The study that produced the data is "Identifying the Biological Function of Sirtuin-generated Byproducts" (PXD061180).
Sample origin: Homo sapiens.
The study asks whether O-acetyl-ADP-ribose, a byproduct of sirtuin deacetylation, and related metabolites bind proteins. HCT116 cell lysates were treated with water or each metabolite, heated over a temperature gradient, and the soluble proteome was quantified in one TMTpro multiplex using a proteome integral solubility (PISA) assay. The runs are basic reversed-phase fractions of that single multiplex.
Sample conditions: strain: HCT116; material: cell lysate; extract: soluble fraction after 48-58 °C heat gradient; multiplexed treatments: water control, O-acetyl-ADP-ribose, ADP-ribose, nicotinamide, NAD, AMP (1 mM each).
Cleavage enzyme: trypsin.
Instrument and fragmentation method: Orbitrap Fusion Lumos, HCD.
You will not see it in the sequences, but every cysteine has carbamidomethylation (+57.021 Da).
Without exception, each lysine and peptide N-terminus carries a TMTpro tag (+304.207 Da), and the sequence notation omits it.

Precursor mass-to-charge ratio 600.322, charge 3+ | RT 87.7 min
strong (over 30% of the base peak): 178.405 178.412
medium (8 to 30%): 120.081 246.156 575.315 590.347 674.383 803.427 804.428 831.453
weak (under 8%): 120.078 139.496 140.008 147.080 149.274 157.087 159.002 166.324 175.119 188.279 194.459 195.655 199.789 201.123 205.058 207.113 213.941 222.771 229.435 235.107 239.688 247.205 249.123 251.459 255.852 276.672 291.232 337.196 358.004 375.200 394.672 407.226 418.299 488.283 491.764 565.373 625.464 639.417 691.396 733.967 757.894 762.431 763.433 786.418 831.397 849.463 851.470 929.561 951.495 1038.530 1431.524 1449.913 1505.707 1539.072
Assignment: IGDTASFEVSLEAR - 99%
PTMs: only the fixed ones
Elemental formula: C72[13C]7H128N18[15N]2O27
Theoretical neutral mass: 1797.9433 Da
Intensity explained: 29%
Bond coverage: 12 of 13
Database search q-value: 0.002
Protein: Integrin beta-5 (ITGB5, P18084)
Residues: 418-431
Order taken from the database: G2-D3
Matched peaks: 120.081 (immonium F); 175.119 (y1+); 246.156 (y2+); 375.200 (y3+); 418.299 (b1+); 488.283 (y4+); 575.315 (y5+); 590.347 (b3+); 674.383 (y6+); 691.396 (b4+); 762.431 (b5+); 803.427 (y7+); 831.453 (b6-H2O+); 849.463 (b6+)